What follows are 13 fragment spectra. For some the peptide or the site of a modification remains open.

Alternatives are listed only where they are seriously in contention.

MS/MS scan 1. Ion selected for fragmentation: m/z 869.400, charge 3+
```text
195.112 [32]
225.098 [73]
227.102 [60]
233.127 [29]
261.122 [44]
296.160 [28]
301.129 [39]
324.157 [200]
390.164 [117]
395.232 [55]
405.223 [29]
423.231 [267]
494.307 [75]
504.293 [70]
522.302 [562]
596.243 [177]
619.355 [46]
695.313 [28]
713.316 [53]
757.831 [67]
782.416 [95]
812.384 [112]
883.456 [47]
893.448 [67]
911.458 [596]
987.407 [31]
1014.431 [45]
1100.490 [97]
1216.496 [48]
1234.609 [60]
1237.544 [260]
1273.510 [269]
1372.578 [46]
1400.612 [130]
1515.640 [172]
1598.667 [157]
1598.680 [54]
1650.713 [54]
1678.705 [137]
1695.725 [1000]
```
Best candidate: HSVVVPYEPPEVGSDCTTIHYNY
Assignment confidence: 0.99
Lower-ranked matches: none in contention
Identified fragments:
```text
195.112 [32] = int PP
225.098 [73] = b2
227.102 [60] = int EP
233.127 [29] = int PY-CO
261.122 [44] = int PY
296.160 [28] = unassigned
301.129 [39] = int HY
324.157 [200] = int EPP
390.164 [117] = int PYE
395.232 [55] = unassigned
405.223 [29] = b4-H2O
423.231 [267] = b4
494.307 [75] = a5
504.293 [70] = b5-H2O
522.302 [562] = b5
596.243 [177] = y4
619.355 [46] = b6
695.313 [28] = unassigned
713.316 [53] = int PYEPPE
757.831 [67] = unassigned
782.416 [95] = b7
812.384 [112] = unassigned
883.456 [47] = unassigned
893.448 [67] = b8-H2O
911.458 [596] = b8
987.407 [31] = unassigned
1014.431 [45] = y8
1100.490 [97] = unassigned
1216.496 [48] = y10
1234.609 [60] = b11
1237.544 [260] = unassigned
1273.510 [269] = y11
1372.578 [46] = y12
1400.612 [130] = unassigned
1515.640 [172] = unassigned
1598.667 [157] = unassigned
1598.680 [54] = y14
1650.713 [54] = unassigned
1678.705 [137] = y15-NH3
1695.725 [1000] = y15
```

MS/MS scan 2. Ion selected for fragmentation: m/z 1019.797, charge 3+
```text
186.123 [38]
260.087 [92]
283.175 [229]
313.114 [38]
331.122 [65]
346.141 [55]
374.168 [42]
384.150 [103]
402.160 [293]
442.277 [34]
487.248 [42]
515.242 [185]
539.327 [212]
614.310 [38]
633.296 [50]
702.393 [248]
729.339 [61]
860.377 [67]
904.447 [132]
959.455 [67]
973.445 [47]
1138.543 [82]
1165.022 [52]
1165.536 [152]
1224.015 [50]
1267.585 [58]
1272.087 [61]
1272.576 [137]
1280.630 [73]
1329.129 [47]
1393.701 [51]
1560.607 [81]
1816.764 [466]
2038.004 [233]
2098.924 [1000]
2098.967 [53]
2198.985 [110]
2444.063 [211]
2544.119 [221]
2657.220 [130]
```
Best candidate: SGDAAIVDMVPGKPMC(cys)VESFSDYPPLGR
Assignment confidence: 0.85
Lower-ranked matches: none in contention
Identified fragments:
```text
186.123 [38] = int GK
260.087 [92] = b3
283.175 [229] = int PGK
313.114 [38] = b4-H2O
331.122 [65] = b4
346.141 [55] = int VDM
374.168 [42] = a5
384.150 [103] = b5-H2O
402.160 [293] = b5
442.277 [34] = y4
487.248 [42] = a6
515.242 [185] = b6
539.327 [212] = y5
614.310 [38] = b7
633.296 [50] = unassigned
702.393 [248] = y6
729.339 [61] = b8
860.377 [67] = b9
904.447 [132] = y8
959.455 [67] = b10
973.445 [47] = unassigned
1138.543 [82] = y10
1165.022 [52] = y20^2
1165.536 [152] = unassigned
1224.015 [50] = unassigned
1267.585 [58] = y11
1272.087 [61] = unassigned
1272.576 [137] = unassigned
1280.630 [73] = unassigned
1329.129 [47] = unassigned
1393.701 [51] = unassigned
1560.607 [81] = unassigned
1816.764 [466] = y15
2038.004 [233] = unassigned
2098.924 [1000] = y18
2098.967 [53] = unassigned
2198.985 [110] = unassigned
2444.063 [211] = y21
2544.119 [221] = unassigned
2657.220 [130] = unassigned
```

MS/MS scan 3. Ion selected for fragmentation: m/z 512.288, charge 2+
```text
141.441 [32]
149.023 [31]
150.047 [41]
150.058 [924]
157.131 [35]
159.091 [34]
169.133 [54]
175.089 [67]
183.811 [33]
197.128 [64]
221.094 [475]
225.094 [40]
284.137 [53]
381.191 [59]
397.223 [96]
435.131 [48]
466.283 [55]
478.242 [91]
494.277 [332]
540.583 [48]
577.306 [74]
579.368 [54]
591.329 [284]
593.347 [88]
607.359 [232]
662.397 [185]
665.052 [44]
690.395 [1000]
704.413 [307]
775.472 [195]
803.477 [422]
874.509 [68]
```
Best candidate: VPPPWLIAM
Assignment confidence: 0.98
Lower-ranked matches: none in contention
Identified fragments:
```text
141.441 [32] = unassigned
149.023 [31] = unassigned
150.047 [41] = unassigned
150.058 [924] = y1
157.131 [35] = unassigned
159.091 [34] = imm W
169.133 [54] = a2
175.089 [67] = unassigned
183.811 [33] = unassigned
197.128 [64] = b2
221.094 [475] = y2
225.094 [40] = unassigned
284.137 [53] = int PW
381.191 [59] = int PPW
397.223 [96] = int PWL
435.131 [48] = unassigned
466.283 [55] = unassigned
478.242 [91] = int PPPW
494.277 [332] = int PPWL
540.583 [48] = unassigned
577.306 [74] = b5
579.368 [54] = unassigned
591.329 [284] = int PPPWL
593.347 [88] = unassigned
607.359 [232] = int PPWLI
662.397 [185] = a6
665.052 [44] = unassigned
690.395 [1000] = b6
704.413 [307] = int PPPWLI
775.472 [195] = unassigned
803.477 [422] = b7
874.509 [68] = b8
```

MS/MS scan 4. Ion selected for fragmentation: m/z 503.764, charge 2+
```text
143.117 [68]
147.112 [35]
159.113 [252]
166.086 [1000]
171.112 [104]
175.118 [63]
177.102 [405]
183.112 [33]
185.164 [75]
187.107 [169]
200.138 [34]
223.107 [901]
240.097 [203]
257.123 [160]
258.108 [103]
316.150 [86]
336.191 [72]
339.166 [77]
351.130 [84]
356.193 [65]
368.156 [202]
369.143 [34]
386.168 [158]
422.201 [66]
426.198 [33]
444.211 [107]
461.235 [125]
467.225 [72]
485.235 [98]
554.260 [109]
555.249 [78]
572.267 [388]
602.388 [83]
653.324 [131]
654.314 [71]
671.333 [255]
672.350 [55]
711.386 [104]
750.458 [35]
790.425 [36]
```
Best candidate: SVEQQVIGF
Assignment confidence: 0.99
Lower-ranked matches: none in contention
Identified fragments:
```text
143.117 [68] = int IG-CO
147.112 [35] = unassigned
159.113 [252] = a2
166.086 [1000] = y1
171.112 [104] = int IG
175.118 [63] = unassigned
177.102 [405] = unassigned
183.112 [33] = unassigned
185.164 [75] = unassigned
187.107 [169] = b2
200.138 [34] = unassigned
223.107 [901] = y2
240.097 [203] = int EQ-H2O
257.123 [160] = int QQ
258.108 [103] = int EQ
316.150 [86] = b3
336.191 [72] = y3
339.166 [77] = unassigned
351.130 [84] = unassigned
356.193 [65] = int QQV
368.156 [202] = int EQQ-H2O
369.143 [34] = unassigned
386.168 [158] = int EQQ
422.201 [66] = unassigned
426.198 [33] = b4-H2O
444.211 [107] = b4
461.235 [125] = unassigned
467.225 [72] = unassigned
485.235 [98] = int VEQQ
554.260 [109] = b5-H2O
555.249 [78] = unassigned
572.267 [388] = b5
602.388 [83] = unassigned
653.324 [131] = b6-H2O
654.314 [71] = b6-NH3
671.333 [255] = b6
672.350 [55] = unassigned
711.386 [104] = unassigned
750.458 [35] = unassigned
790.425 [36] = unassigned
```

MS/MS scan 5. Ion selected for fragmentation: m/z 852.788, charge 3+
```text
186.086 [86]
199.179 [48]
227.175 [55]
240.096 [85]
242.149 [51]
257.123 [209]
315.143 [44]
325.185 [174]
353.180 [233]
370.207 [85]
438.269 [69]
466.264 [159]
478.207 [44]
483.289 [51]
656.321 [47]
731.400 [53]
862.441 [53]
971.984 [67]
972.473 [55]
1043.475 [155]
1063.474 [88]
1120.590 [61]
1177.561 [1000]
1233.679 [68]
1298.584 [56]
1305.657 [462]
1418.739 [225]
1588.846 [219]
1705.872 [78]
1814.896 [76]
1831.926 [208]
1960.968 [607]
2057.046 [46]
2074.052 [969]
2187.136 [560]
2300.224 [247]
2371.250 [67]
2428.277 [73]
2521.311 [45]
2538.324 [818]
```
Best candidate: QGALLLEQDGIIKPW(diox)MGGEISLR
Assignment confidence: 0.90
Lower-ranked matches: none in contention
Identified fragments:
```text
186.086 [86] = b2
199.179 [48] = int LL-CO
227.175 [55] = int LL
240.096 [85] = b3-NH3
242.149 [51] = int GAL
257.123 [209] = b3
315.143 [44] = unassigned
325.185 [174] = unassigned
353.180 [233] = b4-NH3
370.207 [85] = b4
438.269 [69] = unassigned
466.264 [159] = b5-NH3
478.207 [44] = unassigned
483.289 [51] = b5
656.321 [47] = unassigned
731.400 [53] = y7
862.441 [53] = y8
971.984 [67] = y17-H2O^2
972.473 [55] = y17-NH3^2
1043.475 [155] = unassigned
1063.474 [88] = y9-NH3
1120.590 [61] = b11-H2O
1177.561 [1000] = y10
1233.679 [68] = b12-H2O
1298.584 [56] = unassigned
1305.657 [462] = y11
1418.739 [225] = y12
1588.846 [219] = y14
1705.872 [78] = unassigned
1814.896 [76] = y16-NH3
1831.926 [208] = y16
1960.968 [607] = y17
2057.046 [46] = unassigned
2074.052 [969] = y18
2187.136 [560] = y19
2300.224 [247] = y20
2371.250 [67] = y21
2428.277 [73] = y22
2521.311 [45] = unassigned
2538.324 [818] = unassigned
```

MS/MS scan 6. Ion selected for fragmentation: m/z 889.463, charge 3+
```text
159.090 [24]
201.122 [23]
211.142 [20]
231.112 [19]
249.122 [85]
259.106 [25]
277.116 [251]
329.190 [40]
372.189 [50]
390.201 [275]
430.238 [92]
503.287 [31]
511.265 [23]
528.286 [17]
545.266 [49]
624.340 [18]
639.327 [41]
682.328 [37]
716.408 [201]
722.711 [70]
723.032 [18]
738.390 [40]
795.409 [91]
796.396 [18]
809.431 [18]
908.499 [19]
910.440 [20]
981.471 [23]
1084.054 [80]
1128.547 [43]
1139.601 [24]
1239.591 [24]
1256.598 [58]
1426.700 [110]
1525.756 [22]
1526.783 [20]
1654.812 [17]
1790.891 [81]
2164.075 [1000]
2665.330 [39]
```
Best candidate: EFLIPIYHQVAVQFADLHDTPGR
Assignment confidence: 0.99
Lower-ranked matches: none in contention
Identified fragments:
```text
159.090 [24] = unassigned
201.122 [23] = unassigned
211.142 [20] = int IP
231.112 [19] = unassigned
249.122 [85] = a2
259.106 [25] = b2-H2O
277.116 [251] = b2
329.190 [40] = y3
372.189 [50] = b3-H2O
390.201 [275] = b3
430.238 [92] = y4
503.287 [31] = b4
511.265 [23] = int PIYH
528.286 [17] = unassigned
545.266 [49] = y5
624.340 [18] = unassigned
639.327 [41] = unassigned
682.328 [37] = y6
716.408 [201] = unassigned
722.711 [70] = unassigned
723.032 [18] = unassigned
738.390 [40] = int PIYHQV
795.409 [91] = y7
796.396 [18] = unassigned
809.431 [18] = unassigned
908.499 [19] = unassigned
910.440 [20] = y8
981.471 [23] = y9
1084.054 [80] = unassigned
1128.547 [43] = y10
1139.601 [24] = unassigned
1239.591 [24] = y11-NH3
1256.598 [58] = y11
1426.700 [110] = y13
1525.756 [22] = y14
1526.783 [20] = unassigned
1654.812 [17] = unassigned
1790.891 [81] = y16
2164.075 [1000] = y19
2665.330 [39] = unassigned
```

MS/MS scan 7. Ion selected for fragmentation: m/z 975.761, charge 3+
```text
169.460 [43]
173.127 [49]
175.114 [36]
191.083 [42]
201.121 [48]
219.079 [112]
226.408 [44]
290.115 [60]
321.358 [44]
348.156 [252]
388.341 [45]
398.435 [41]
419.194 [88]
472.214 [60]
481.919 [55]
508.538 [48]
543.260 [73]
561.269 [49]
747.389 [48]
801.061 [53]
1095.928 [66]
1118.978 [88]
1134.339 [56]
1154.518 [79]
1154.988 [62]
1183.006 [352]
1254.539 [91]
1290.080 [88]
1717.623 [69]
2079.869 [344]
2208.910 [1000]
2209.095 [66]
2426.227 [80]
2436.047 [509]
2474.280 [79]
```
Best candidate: SIM(ox)AAAGVPVVEGYHGEDQSDQC(gsh)LK
Assignment confidence: 0.35
Lower-ranked matches: none in contention
Identified fragments:
```text
169.460 [43] = unassigned
173.127 [49] = a2
175.114 [36] = unassigned
191.083 [42] = int M(ox)A-CO
201.121 [48] = b2
219.079 [112] = int M(ox)A
226.408 [44] = unassigned
290.115 [60] = int M(ox)AA
321.358 [44] = unassigned
348.156 [252] = b3
388.341 [45] = unassigned
398.435 [41] = unassigned
419.194 [88] = b4
472.214 [60] = b5-H2O
481.919 [55] = unassigned
508.538 [48] = unassigned
543.260 [73] = b6-H2O
561.269 [49] = b6
747.389 [48] = unassigned
801.061 [53] = unassigned
1095.928 [66] = unassigned
1118.978 [88] = unassigned
1134.339 [56] = unassigned
1154.518 [79] = y18^2
1154.988 [62] = unassigned
1183.006 [352] = y19^2
1254.539 [91] = unassigned
1290.080 [88] = unassigned
1717.623 [69] = unassigned
2079.869 [344] = unassigned
2208.910 [1000] = y17
2209.095 [66] = unassigned
2426.227 [80] = unassigned
2436.047 [509] = y20
2474.280 [79] = unassigned
```

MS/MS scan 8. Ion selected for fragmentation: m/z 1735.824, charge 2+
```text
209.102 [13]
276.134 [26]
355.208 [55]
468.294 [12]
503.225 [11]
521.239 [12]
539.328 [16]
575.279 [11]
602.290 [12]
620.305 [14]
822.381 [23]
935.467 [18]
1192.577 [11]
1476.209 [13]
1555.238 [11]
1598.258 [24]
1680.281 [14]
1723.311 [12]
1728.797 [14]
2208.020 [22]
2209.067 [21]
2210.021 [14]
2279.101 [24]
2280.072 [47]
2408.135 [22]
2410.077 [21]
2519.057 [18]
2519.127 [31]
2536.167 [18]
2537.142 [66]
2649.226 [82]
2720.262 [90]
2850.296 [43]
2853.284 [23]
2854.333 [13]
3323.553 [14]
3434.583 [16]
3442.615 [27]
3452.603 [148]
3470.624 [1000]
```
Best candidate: unknown

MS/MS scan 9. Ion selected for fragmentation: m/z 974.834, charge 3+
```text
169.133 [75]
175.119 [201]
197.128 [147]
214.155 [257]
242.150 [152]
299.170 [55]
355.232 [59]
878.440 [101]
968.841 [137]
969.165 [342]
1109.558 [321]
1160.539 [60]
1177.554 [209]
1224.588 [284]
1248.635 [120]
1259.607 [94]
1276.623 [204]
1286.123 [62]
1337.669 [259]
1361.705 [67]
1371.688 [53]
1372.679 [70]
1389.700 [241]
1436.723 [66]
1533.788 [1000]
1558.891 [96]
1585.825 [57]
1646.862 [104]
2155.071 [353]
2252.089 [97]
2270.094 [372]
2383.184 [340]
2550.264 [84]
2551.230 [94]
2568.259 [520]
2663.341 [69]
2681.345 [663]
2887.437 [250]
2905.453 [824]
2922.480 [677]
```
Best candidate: QILGQLDGGSVAVLPVIDSTNQYLLDR with a calcium ion in place of two protons (+37.947 Da) (unlocalised)
Assignment confidence: 0.40
Lower-ranked matches: none in contention
Identified fragments:
```text
169.133 [75] = int PV-CO
175.119 [201] = y1
197.128 [147] = int PV
214.155 [257] = a2
242.150 [152] = b2
299.170 [55] = int LGQ
355.232 [59] = b3
878.440 [101] = unassigned
968.841 [137] = unassigned
969.165 [342] = prec-NH3^3
1109.558 [321] = y9
1160.539 [60] = unassigned
1177.554 [209] = b12
1224.588 [284] = y10
1248.635 [120] = unassigned
1259.607 [94] = unassigned
1276.623 [204] = b13
1286.123 [62] = unassigned
1337.669 [259] = y11
1361.705 [67] = a14
1371.688 [53] = b14-H2O
1372.679 [70] = b14-NH3
1389.700 [241] = b14
1436.723 [66] = unassigned
1533.788 [1000] = y13
1558.891 [96] = unassigned
1585.825 [57] = b16
1646.862 [104] = y14
2155.071 [353] = unassigned
2252.089 [97] = y21-H2O
2270.094 [372] = y21
2383.184 [340] = y22
2550.264 [84] = y24-H2O
2551.230 [94] = y24-NH3
2568.259 [520] = y24
2663.341 [69] = y25-H2O
2681.345 [663] = y25
2887.437 [250] = unassigned
2905.453 [824] = unassigned
2922.480 [677] = prec
```

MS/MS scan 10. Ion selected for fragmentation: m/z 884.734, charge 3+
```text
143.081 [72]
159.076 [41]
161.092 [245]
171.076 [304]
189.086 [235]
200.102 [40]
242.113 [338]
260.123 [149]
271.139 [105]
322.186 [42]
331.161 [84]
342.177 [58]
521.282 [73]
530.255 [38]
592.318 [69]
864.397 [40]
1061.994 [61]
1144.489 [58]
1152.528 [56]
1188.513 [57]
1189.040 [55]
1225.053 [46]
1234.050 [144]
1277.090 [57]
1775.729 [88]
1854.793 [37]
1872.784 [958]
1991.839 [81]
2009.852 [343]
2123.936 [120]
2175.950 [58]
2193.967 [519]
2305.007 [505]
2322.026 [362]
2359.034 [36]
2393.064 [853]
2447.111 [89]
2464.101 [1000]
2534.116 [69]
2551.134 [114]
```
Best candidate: TSAAQAIHPGCGFLS(-h2o)ENM(ox)EFAELCK
Assignment confidence: 0.10
Lower-ranked matches: TSAAQAIHPGCGFLSENM(ox)E(-h2o)FAELCK (0.10); TSAAQAIHPGCGFLSE(-h2o)NM(ox)EFAELCK (0.10); TSAAQAIHPGCGFLSENM(ox)EFAE(-h2o)LCK (0.10)
Identified fragments (top candidate):
```text
143.081 [72] = int AA
159.076 [41] = int SA
161.092 [245] = a2
171.076 [304] = b2-H2O
189.086 [235] = b2
200.102 [40] = int AQ
242.113 [338] = b3-H2O
260.123 [149] = b3
271.139 [105] = int AAQ
322.186 [42] = int AIH
331.161 [84] = b4
342.177 [58] = int AAQA
521.282 [73] = unassigned
530.255 [38] = b6
592.318 [69] = unassigned
864.397 [40] = unassigned
1061.994 [61] = unassigned
1144.489 [58] = unassigned
1152.528 [56] = unassigned
1188.513 [57] = y22-NH3^2
1189.040 [55] = unassigned
1225.053 [46] = unassigned
1234.050 [144] = unassigned
1277.090 [57] = unassigned
1775.729 [88] = y16
1854.793 [37] = y17-H2O
1872.784 [958] = y17
1991.839 [81] = y18-H2O
2009.852 [343] = y18
2123.936 [120] = unassigned
2175.950 [58] = y20-H2O
2193.967 [519] = y20
2305.007 [505] = y21-NH3
2322.026 [362] = y21
2359.034 [36] = unassigned
2393.064 [853] = y22
2447.111 [89] = unassigned
2464.101 [1000] = y23
2534.116 [69] = y24-NH3
2551.134 [114] = y24
```

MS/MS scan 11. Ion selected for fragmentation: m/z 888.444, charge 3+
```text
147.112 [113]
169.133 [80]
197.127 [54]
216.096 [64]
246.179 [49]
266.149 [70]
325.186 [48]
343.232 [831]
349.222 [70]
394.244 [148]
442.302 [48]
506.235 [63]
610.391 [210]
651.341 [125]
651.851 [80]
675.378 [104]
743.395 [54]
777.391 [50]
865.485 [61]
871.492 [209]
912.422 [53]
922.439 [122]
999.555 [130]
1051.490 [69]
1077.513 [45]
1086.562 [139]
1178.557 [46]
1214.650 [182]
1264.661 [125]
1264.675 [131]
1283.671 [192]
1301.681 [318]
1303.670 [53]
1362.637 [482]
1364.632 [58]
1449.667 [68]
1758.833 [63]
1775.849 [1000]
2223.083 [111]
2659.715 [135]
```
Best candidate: KPPAPPSPVQSQSPSTNWS(ph)PAVPVK
Assignment confidence: 0.99
Lower-ranked matches: none in contention
Identified fragments:
```text
147.112 [113] = y1
169.133 [80] = int PV-CO
197.127 [54] = int PV
216.096 [64] = int QS
246.179 [49] = y2
266.149 [70] = int PPA
325.186 [48] = int PVQ
343.232 [831] = y3
349.222 [70] = unassigned
394.244 [148] = b4
442.302 [48] = y4
506.235 [63] = unassigned
610.391 [210] = y6
651.341 [125] = b13^2
651.851 [80] = unassigned
675.378 [104] = b7
743.395 [54] = b15^2
777.391 [50] = y7
865.485 [61] = y8-H3PO4
871.492 [209] = b9
912.422 [53] = unassigned
922.439 [122] = unassigned
999.555 [130] = b10
1051.490 [69] = unassigned
1077.513 [45] = y9
1086.562 [139] = y21-H3PO4^2
1178.557 [46] = y10
1214.650 [182] = b12
1264.661 [125] = unassigned
1264.675 [131] = y12-H3PO4
1283.671 [192] = b13-H2O
1301.681 [318] = b13
1303.670 [53] = unassigned
1362.637 [482] = y12
1364.632 [58] = unassigned
1449.667 [68] = y13
1758.833 [63] = unassigned
1775.849 [1000] = unassigned
2223.083 [111] = b22-H3PO4
2659.715 [135] = unassigned
```

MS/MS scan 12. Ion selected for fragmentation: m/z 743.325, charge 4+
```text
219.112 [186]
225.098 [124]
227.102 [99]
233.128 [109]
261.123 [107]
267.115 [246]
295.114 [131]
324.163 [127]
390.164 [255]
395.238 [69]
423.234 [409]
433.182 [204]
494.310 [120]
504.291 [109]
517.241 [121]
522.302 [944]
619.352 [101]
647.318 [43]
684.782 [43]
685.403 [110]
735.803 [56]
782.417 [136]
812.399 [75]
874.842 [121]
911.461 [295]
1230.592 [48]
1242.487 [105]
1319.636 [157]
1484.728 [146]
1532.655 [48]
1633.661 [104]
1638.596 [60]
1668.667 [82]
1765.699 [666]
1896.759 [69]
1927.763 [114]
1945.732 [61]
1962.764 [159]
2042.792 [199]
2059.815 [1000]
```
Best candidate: HSVVVPYEPPEVGSDCTTIHYNYM(ox)CN
Assignment confidence: 0.90
Lower-ranked matches: none in contention
Identified fragments:
```text
219.112 [186] = unassigned
225.098 [124] = b2
227.102 [99] = int EP
233.128 [109] = int PY-CO
261.123 [107] = int PY
267.115 [246] = unassigned
295.114 [131] = unassigned
324.163 [127] = b3
390.164 [255] = int PYE
395.238 [69] = a4
423.234 [409] = b4
433.182 [204] = unassigned
494.310 [120] = a5
504.291 [109] = b5-H2O
517.241 [121] = unassigned
522.302 [944] = b5
619.352 [101] = b6
647.318 [43] = unassigned
684.782 [43] = unassigned
685.403 [110] = unassigned
735.803 [56] = unassigned
782.417 [136] = b7
812.399 [75] = unassigned
874.842 [121] = unassigned
911.461 [295] = b8
1230.592 [48] = unassigned
1242.487 [105] = unassigned
1319.636 [157] = unassigned
1484.728 [146] = unassigned
1532.655 [48] = unassigned
1633.661 [104] = unassigned
1638.596 [60] = unassigned
1668.667 [82] = unassigned
1765.699 [666] = unassigned
1896.759 [69] = unassigned
1927.763 [114] = unassigned
1945.732 [61] = y17-NH3
1962.764 [159] = y17
2042.792 [199] = y18-NH3
2059.815 [1000] = y18
```

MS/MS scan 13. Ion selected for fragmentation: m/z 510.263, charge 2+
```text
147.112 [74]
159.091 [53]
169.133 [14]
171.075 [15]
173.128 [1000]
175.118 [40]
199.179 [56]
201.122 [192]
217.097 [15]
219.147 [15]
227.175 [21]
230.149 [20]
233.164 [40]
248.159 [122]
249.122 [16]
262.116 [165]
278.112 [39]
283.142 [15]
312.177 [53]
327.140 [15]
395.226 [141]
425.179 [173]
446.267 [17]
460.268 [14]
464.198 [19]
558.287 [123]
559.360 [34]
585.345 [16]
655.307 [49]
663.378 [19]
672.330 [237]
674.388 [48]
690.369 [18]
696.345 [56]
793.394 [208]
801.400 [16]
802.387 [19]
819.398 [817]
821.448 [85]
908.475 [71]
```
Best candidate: SLFNYFTK
Assignment confidence: 0.99
Lower-ranked matches: none in contention
Identified fragments:
```text
147.112 [74] = y1
159.091 [53] = unassigned
169.133 [14] = unassigned
171.075 [15] = unassigned
173.128 [1000] = a2
175.118 [40] = unassigned
199.179 [56] = unassigned
201.122 [192] = b2
217.097 [15] = unassigned
219.147 [15] = unassigned
227.175 [21] = unassigned
230.149 [20] = y2-H2O
233.164 [40] = unassigned
248.159 [122] = y2
249.122 [16] = int FT
262.116 [165] = int FN
278.112 [39] = int NY
283.142 [15] = unassigned
312.177 [53] = unassigned
327.140 [15] = unassigned
395.226 [141] = y3
425.179 [173] = int FNY
446.267 [17] = unassigned
460.268 [14] = unassigned
464.198 [19] = unassigned
558.287 [123] = y4
559.360 [34] = unassigned
585.345 [16] = unassigned
655.307 [49] = y5-NH3
663.378 [19] = unassigned
672.330 [237] = y5
674.388 [48] = unassigned
690.369 [18] = unassigned
696.345 [56] = unassigned
793.394 [208] = unassigned
801.400 [16] = unassigned
802.387 [19] = unassigned
819.398 [817] = y6
821.448 [85] = unassigned
908.475 [71] = unassigned
```

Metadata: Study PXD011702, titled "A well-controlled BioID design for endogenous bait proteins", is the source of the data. Sample source (organism): Homo sapiens. Proteolysis: trypsin. Instrument used: Q Exactive. Charge deconvolution was applied to those fragments whose charge was readable.